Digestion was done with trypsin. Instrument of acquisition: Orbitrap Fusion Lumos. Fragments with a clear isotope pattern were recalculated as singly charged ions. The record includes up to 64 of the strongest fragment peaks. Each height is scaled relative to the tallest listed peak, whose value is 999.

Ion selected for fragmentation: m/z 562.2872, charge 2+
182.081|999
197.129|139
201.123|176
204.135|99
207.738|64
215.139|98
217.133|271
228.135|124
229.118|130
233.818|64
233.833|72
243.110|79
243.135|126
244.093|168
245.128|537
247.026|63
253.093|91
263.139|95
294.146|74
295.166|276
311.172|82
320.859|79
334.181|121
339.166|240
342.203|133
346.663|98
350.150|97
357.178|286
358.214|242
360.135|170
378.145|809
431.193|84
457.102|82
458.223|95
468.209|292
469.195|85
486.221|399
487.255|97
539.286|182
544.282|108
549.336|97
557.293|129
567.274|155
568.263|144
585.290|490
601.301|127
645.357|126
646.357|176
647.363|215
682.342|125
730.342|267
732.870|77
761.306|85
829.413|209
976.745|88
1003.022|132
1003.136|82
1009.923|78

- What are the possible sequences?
  ENLEVPFIY
Confidence: near certain

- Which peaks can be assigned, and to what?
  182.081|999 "y1"
197.129|139 "none"
201.123|176 "none"
204.135|99 "none"
207.738|64 "none"
215.139|98 "none"
217.133|271 "none"
228.135|124 "none"
229.118|130 "none"
233.818|64 "none"
233.833|72 "none"
243.110|79 "none"
243.135|126 "none"
244.093|168 "b2"
245.128|537 "none"
247.026|63 "none"
253.093|91 "none"
263.139|95 "none"
294.146|74 "none"
295.166|276 "y2"
311.172|82 "none"
320.859|79 "none"
334.181|121 "none"
339.166|240 "b3-H2O"
342.203|133 "LEV internal"
346.663|98 "none"
350.150|97 "none"
357.178|286 "b3"
358.214|242 "PFI internal"
360.135|170 "none"
378.145|809 "none"
431.193|84 "none"
457.102|82 "none"
458.223|95 "a4"
468.209|292 "b4-H2O"
469.195|85 "b4-NH3"
486.221|399 "b4"
487.255|97 "none"
539.286|182 "y4"
544.282|108 "none"
549.336|97 "none"
557.293|129 "a5"
567.274|155 "b5-H2O"
568.263|144 "b5-NH3"
585.290|490 "b5"
601.301|127 "none"
645.357|126 "none"
646.357|176 "none"
647.363|215 "none"
682.342|125 "b6"
730.342|267 "none"
732.870|77 "none"
761.306|85 "none"
829.413|209 "b7"
976.745|88 "none"
1003.022|132 "none"
1003.136|82 "none"
1009.923|78 "none"

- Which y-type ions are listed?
  y1, y2 and y4.

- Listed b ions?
  b2, b3, b4, b5, b6 and b7.